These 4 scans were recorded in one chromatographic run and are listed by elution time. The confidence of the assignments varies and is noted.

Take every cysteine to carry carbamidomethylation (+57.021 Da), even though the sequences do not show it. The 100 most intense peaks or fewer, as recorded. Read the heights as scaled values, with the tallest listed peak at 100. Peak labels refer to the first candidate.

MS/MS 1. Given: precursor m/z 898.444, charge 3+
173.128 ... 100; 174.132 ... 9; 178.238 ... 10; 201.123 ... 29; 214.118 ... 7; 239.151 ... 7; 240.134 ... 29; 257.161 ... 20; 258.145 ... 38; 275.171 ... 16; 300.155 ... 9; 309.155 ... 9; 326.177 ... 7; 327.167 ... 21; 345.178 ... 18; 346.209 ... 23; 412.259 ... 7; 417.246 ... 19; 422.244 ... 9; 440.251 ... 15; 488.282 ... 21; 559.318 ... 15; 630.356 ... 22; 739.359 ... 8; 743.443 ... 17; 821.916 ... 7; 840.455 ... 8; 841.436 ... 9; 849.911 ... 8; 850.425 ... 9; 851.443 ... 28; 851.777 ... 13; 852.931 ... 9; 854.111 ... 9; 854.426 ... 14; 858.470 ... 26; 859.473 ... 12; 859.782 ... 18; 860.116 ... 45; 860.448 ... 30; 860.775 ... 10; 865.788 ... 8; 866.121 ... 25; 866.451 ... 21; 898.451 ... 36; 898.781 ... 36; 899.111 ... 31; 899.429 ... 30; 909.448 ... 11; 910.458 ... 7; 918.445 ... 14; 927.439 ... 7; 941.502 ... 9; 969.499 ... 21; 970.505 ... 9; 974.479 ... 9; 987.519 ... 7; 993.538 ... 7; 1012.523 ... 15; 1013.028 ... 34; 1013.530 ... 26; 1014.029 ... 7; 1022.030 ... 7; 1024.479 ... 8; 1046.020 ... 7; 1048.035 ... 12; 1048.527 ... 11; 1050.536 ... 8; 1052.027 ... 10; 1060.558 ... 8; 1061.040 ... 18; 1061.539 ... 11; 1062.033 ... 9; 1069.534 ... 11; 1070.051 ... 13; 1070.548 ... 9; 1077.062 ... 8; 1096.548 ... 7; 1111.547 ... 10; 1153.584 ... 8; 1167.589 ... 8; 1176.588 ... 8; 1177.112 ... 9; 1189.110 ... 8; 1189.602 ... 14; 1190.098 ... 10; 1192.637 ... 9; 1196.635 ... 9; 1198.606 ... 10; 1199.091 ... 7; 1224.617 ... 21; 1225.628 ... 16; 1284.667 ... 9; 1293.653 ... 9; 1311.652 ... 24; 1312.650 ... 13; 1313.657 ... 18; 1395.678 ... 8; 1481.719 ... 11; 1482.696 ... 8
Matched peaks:
173.128 a(2)
258.145 b(3)
201.123 b(2)
240.134 b(3)-H2O
858.470 y(9)
1311.652 b(13)
346.209 y(3)
630.356 y(7)
969.499 b(9)
327.167 b(4)-H2O
1224.617 b(12)
488.282 y(5)
257.161 y(2)-H2O
417.246 y(4)
345.178 b(4)
1313.657 b(13) M+2
743.443 y(8)
1225.628 b(12) M+1
275.171 y(2)
440.251 b(5)-H2O
559.318 y(6)
1312.650 b(13) M+1
859.473 y(9) M+1
1069.534 y(21)-H3PO4 2+
1481.719 b(15)-H3PO4
174.132 a(2) M+1
841.436 y(9)-NH3
1293.653 b(13)-H2O
1196.635 a(12)
941.502 a(9)
970.505 b(9) M+1
300.155 DLA internal
840.455 b(8)
1395.678 b(14)-NH3
1153.584 b(11)
865.788 prec-H3PO4 3+
927.439 y(18) 2+
214.118 AAA internal
Match: SIGSLPEREPSASTS[+79.9663]QKDLAAAAAQK
Chance of being right: 0.70
Other contenders: SIGSLPEREPSAST[+79.9663]SQKDLAAAAAQK 0.25; SIGSLPEREPSAS[+79.9663]TSQKDLAAAAAQK 0.05
Organism: Mus musculus | Neutral mass: 2692.310 Da

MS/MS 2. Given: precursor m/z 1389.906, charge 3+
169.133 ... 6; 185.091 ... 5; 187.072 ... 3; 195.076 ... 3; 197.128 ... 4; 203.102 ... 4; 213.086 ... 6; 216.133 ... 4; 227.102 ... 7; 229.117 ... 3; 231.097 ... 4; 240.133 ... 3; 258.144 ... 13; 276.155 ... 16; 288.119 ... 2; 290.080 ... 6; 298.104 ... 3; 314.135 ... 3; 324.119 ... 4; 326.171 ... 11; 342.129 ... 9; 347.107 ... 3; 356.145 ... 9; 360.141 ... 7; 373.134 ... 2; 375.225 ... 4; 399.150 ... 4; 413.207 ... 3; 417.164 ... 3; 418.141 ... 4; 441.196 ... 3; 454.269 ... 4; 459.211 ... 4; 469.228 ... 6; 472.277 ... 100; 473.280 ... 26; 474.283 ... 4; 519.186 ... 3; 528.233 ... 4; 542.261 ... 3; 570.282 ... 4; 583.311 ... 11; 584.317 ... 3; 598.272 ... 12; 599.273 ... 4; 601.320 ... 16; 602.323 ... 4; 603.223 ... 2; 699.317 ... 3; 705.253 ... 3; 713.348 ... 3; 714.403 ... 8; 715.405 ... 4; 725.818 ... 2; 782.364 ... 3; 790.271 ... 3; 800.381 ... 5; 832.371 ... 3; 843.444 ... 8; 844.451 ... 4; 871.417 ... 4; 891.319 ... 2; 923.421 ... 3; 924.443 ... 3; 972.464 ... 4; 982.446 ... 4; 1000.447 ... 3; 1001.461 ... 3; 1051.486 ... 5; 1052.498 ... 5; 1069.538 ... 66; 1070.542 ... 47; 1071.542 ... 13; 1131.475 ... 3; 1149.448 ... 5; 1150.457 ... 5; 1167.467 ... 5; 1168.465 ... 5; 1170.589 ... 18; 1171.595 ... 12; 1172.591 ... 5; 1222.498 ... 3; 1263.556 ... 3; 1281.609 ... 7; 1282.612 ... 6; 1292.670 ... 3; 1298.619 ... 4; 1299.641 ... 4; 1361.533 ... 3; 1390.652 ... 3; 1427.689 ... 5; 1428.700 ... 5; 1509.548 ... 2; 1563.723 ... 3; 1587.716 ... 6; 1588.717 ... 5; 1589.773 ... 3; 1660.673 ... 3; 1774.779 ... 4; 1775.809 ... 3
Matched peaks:
472.277 y(4)
1069.538 y(9)
1070.542 y(9) M+1
473.280 y(4) M+1
1170.589 y(10)
601.320 y(5)
276.155 y(2)
1071.542 y(9) M+2
258.144 y(2)-H2O
598.272 PEELE internal
1171.595 y(10) M+1
326.171 EPV internal
583.311 y(5)-H2O
356.145 PEE internal
342.129 b(3)-H2O
843.444 y(7)
714.403 y(6)
360.141 b(3)
1281.609 y(11)-NH3
227.102 PE internal
1587.716 y(13)
290.080 EC internal
469.228 PEEL internal
169.133 PV-CO internal
213.086 b(2)-H2O
1282.612 y(11)-NH3 M+1
1427.689 y(12)
1172.591 y(10) M+2
1167.467 b(11)-H3PO4
1428.700 y(12) M+1
1168.465 b(11)-H3PO4 M+1
1588.717 y(13) M+1
800.381 b(8)-H3PO4
418.141 CEQ internal
871.417 b(9)-H3PO4
599.273 PEELE internal M+1
197.128 PV internal
602.323 y(5) M+1
231.097 b(2)
375.225 y(3)
844.451 y(7) M+1
715.405 y(6) M+1
454.269 y(4)-H2O
528.233 b(5)-H2O
399.150 PDEG internal
474.283 y(4) M+2
203.102 a(2)
459.211 b(4)
216.133 SK internal
713.348 b(7)-H2O
229.117 EV internal
187.072 EG internal
417.164 TEGE internal
441.196 b(4)-H2O
519.186 CEQT internal
584.317 y(5)-H2O M+1
1000.447 b(10)-H3PO4
373.134 EGEG internal
288.119 TEG internal
Match: ETEVSKGS[+79.9663]AES[+79.9663]PDEGITTTEGEGECEQTPEELEPVEK
Chance of being right: 0.35
Other contenders: ETEVS[+79.9663]KGSAES[+79.9663]PDEGITTTEGEGECEQTPEELEPVEK 0.35
Neutral mass: 4166.696 Da

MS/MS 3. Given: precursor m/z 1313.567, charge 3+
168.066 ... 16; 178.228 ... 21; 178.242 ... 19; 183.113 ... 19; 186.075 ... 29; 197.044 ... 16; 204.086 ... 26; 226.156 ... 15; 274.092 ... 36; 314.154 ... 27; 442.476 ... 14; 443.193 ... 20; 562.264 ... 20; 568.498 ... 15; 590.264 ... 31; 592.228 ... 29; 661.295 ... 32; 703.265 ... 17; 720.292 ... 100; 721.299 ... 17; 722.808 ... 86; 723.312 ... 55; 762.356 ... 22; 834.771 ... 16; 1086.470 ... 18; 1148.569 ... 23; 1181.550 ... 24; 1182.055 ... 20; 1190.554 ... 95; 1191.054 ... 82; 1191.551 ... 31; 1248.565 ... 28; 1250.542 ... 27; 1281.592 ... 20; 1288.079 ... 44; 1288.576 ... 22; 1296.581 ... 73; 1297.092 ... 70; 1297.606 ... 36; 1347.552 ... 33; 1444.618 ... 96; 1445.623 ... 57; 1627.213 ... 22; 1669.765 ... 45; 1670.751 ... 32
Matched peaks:
720.292 y(5)
1444.618 y(12)
1190.554 y(22) 2+
722.808 y(12) 2+
1191.054 y(22) 2+ M+1
1296.581 b(25) 2+
1297.092 b(25) 2+ M+1
1445.623 y(12) M+1
723.312 y(12) 2+ M+1
1669.765 y(14)
1288.079 b(25)-NH3 2+
1347.552 y(11)
661.295 b(6)-H3PO4
1191.551 y(22) 2+ M+2
590.264 b(5)-H3PO4
592.228 y(4)
1250.542 b(12)-H3PO4
314.154 b(3)-H3PO4
1181.550 y(22)-H2O 2+
1288.576 b(25)-NH3 2+ M+1
762.356 b(7)-H3PO4
1182.055 y(22)-H2O 2+ M+1
443.193 b(4)-H3PO4
721.299 y(5) M+1
703.265 y(5)-NH3
226.156 PK internal
Match: MS[+79.9663]LEFATGDSTQPNGGLSHTGTPKPPGVQMDQPCCR
Chance of being right: 0.60
Other contenders: MSLEFATGDSTQPNGGLSHTGT[+79.9663]PKPPGVQMDQPCCR 0.10; MSLEFATGDSTQPNGGLS[+79.9663]HTGTPKPPGVQMDQPCCR 0.05
Neutral mass: 3937.679 Da

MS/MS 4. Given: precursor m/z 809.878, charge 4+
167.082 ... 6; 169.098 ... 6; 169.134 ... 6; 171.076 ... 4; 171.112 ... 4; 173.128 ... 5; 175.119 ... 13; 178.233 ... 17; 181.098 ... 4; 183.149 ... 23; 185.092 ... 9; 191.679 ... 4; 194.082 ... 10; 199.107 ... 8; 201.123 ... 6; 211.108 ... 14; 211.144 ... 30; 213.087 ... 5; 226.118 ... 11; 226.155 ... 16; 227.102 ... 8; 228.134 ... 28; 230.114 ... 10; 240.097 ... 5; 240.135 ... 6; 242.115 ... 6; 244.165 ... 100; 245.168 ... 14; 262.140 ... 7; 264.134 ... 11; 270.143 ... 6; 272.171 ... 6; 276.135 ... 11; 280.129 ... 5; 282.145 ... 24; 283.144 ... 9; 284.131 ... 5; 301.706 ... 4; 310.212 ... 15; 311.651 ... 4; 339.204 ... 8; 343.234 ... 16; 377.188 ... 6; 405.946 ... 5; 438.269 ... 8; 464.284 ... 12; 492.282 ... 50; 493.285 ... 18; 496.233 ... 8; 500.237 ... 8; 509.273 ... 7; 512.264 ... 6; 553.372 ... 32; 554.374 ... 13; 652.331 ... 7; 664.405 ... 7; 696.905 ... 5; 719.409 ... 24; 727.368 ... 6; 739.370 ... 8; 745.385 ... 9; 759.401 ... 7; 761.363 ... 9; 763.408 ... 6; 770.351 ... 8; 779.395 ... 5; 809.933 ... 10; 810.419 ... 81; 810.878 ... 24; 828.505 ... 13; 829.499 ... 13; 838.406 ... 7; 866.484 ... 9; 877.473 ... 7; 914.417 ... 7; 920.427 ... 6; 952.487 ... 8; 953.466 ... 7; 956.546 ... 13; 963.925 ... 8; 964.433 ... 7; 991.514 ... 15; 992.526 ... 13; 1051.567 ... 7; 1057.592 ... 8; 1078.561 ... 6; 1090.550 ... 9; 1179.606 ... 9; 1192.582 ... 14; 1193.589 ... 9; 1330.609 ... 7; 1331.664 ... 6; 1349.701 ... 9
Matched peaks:
244.165 y(2)
492.282 PPSPL internal
553.372 y(5)
228.134 b(2)
282.145 PPS internal
719.409 b(7)
493.285 PPSPL internal M+1
343.234 y(3)
226.155 y(2)-H2O
310.212 PIV internal
211.108 b(2)-NH3
245.168 y(2) M+1
828.505 y(7)
956.546 y(8)
554.374 y(5) M+1
264.134 PPS-H2O internal
438.269 QPIV internal
339.204 QPI internal
500.237 PSSID internal
1057.592 y(9)
664.405 y(6)-NH3
509.273 b(5)
Match: VQPPSPLPSSIDSNS[+79.9663]S[+79.9663]PEEATQFQPIVPK
Chance of being right: 0.20
Other contenders: VQPPSPLPSSIDS[+79.9663]NSS[+79.9663]PEEATQFQPIVPK 0.15; VQPPSPLPSS[+79.9663]IDSNSS[+79.9663]PEEATQFQPIVPK 0.15; VQPPSPLPS[+79.9663]SIDSNSS[+79.9663]PEEATQFQPIVPK 0.10
Neutral mass: 3235.483 Da

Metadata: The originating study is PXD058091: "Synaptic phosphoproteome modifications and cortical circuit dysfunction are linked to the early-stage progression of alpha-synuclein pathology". The sample was taken from Mus musculus. Experimental condition: strain: C57; material: sensorimotor cortex homogenate; treatment: alpha-synuclein preformed fibrils; time: 3 months post-injection; extract: phosphopeptide enrichment (PolyMAC). enzyme=trypsin. Mass spectrometer Orbitrap Fusion Lumos, fragmentation HCD.